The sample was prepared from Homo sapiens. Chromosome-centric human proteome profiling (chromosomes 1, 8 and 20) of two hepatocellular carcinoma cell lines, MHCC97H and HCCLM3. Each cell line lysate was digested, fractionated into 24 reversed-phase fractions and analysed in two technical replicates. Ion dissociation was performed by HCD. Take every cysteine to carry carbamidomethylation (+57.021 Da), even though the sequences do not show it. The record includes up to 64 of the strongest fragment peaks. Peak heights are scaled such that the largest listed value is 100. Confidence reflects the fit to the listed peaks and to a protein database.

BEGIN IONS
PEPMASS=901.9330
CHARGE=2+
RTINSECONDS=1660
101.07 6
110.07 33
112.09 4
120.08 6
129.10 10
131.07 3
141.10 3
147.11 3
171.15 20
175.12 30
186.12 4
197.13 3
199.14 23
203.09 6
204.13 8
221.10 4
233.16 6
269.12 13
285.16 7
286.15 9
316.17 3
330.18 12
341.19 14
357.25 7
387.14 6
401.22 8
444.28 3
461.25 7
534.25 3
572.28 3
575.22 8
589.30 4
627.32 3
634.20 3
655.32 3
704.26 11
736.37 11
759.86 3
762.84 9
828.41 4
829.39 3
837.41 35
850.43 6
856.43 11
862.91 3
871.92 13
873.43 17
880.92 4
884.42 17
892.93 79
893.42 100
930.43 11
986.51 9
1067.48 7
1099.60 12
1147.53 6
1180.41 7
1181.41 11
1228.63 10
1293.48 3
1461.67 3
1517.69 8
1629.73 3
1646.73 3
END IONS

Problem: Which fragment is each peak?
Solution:
175.12	y1 +R
461.25	y4 +ASQ
589.30	y5 +Q
736.37	y6 +F
873.43	y7 +H
986.51	y8 +L
1099.60	y9 +L
1228.63	y10 +E
837.41	y13^2 +RCE
286.15	b2 +ER
575.22	b4 +CE
704.26	b5 +E
930.43	b7 +LL
1067.48	b8 +H
534.25	b8^2
572.28	y5-NH3
828.41	y13-H2O^2
269.12	b2-NH3
892.93	p-H2O^2
893.42	p-NH3^2
101.07	Imm-Q
110.07	Imm-H
112.09	Imm-R-NH3
120.08	Imm-F

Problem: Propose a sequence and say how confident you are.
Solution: ERCEELLHFQASQR
Probability correct: 99%
Could also be: none found

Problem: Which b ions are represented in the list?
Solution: b2, b4, b5, b7 and b8.

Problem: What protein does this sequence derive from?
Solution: NF-kappa-B essential modulator (IKBKG, Q9Y6K9), residues 74 to 87.

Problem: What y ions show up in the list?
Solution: y1, y4, y5, y6, y7, y8, y9, y10 and y13.

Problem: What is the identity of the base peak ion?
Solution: Assignment for m/z 893.42: p-NH3^2, i.e. the whole peptide after loss of ammonia.